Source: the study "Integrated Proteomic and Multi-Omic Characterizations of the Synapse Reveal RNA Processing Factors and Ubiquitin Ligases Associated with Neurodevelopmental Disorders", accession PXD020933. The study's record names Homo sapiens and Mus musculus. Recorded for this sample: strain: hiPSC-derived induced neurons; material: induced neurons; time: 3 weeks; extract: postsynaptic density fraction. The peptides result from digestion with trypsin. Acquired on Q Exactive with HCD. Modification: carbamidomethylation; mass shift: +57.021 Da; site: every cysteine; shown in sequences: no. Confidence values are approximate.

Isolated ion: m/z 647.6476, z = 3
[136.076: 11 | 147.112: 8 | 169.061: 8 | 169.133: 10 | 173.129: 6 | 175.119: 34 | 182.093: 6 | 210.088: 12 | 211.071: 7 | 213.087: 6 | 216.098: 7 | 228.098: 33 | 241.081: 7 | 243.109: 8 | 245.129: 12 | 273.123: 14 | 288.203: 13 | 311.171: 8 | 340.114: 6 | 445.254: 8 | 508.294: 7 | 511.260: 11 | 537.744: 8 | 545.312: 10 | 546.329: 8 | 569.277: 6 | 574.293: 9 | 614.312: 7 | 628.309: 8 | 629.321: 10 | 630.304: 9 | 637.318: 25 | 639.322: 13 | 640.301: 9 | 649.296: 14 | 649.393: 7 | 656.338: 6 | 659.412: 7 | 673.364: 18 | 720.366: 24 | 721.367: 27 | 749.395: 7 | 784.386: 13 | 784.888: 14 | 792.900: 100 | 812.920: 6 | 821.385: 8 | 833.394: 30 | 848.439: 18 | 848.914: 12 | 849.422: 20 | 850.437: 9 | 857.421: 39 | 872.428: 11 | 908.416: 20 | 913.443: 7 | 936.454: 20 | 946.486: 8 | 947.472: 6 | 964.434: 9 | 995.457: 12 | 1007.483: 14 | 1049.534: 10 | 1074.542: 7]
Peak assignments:
175.12	y(1)
216.10	b(3)²⁺
913.44	b(9)
Sequence: RNCLPGASGSGPELDSAPR
Probability: 60%